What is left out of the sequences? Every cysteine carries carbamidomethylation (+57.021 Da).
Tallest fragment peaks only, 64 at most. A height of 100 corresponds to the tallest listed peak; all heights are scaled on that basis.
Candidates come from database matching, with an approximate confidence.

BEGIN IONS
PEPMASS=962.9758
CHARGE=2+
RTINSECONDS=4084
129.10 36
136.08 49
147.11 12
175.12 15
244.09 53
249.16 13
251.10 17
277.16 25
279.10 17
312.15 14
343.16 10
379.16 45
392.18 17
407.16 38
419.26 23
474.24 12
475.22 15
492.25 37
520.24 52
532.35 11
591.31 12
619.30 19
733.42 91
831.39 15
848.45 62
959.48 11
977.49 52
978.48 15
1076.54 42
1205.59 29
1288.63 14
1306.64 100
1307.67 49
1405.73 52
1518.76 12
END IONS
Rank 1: GADYLVTEVEN(deam)GGSLGSKK, 0.99
Chemical formula: C82H133N21O32; Calculated mass: 1923.9426 Da; Matched intensity: 87%; Bond coverage: 12 of 18; Precursor neutral mass: 1923.937 Da; Order not shown by the fragments: G1-D3, G12-S14, G16-K18
Fragment matches: 147.11 = y1; 419.26 = y4; 532.35 = y5; 733.42 = y8; 848.45 = y9; 977.49 = y10; 1076.54 = y11; 1205.59 = y12; 1306.64 = y13; 1405.73 = y14; 244.09 = b3; 407.16 = b4; 520.24 = b5; 619.30 = b6; 129.10 = y1-H2O; 959.48 = y10-H2O; 1288.63 = y13-H2O; 831.39 = b8-H2O; 379.16 = a4; 492.25 = a5; 591.31 = a6; 249.16 = internal YL-CO; 251.10 = internal DY-CO; 277.16 = internal YL; 279.10 = internal DY; 392.18 = internal DYL; 136.08 = immonium Y

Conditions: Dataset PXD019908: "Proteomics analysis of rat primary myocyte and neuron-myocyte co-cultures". Sample source (organism): Rattus norvegicus. Digestion protease: trypsin. Which instrument? Q Exactive.